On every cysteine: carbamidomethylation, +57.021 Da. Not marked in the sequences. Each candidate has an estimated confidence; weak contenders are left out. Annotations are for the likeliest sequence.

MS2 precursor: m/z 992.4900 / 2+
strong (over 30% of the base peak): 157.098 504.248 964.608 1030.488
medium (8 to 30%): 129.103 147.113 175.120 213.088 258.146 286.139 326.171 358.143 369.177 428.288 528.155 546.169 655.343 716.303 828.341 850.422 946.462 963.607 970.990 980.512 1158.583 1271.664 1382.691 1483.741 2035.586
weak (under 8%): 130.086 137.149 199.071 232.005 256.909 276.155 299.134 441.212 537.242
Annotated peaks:
* 147.113 = y1 +K
* 276.155 = y2 +E
* 504.248 = y4 +PM
* 1030.488 = y9
* 1158.583 = y10 +K
* 1271.664 = y11 +I
* 1483.741 = y13 +PD
* 157.098 = b1 +(+43.01)-L
* 286.139 = b2 +E
* 130.086 = y1-NH3
* 369.177 = b3-H2O
* 129.103 = a1
* 258.146 = a2
* 213.088 = int. PD
* 299.134 = int. PSN
* 326.171 = int. PDI
* 358.143 = int. EPM
Proposed peptide: (+43.01)-LETNPDIKPSNVEPMEK (prob. 0.99)
Modifications: carbamylation on the N-terminus
Formula: C84H138N22O31S
Error: +1.8 ppm
Bond coverage: 9 of 16
Neutral mass: 1982.965 Da
Order not shown by the fragments: T3-N4, P5-D6, P9-E13, P14-M15

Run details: The sample analysed here came from Homo sapiens. Sample conditions: strain: HEK293T; material: cells; method: Q Exactive, data-dependent MS/MS. Enzyme used for proteolysis: trypsin. Method used for fragmentation: HCD.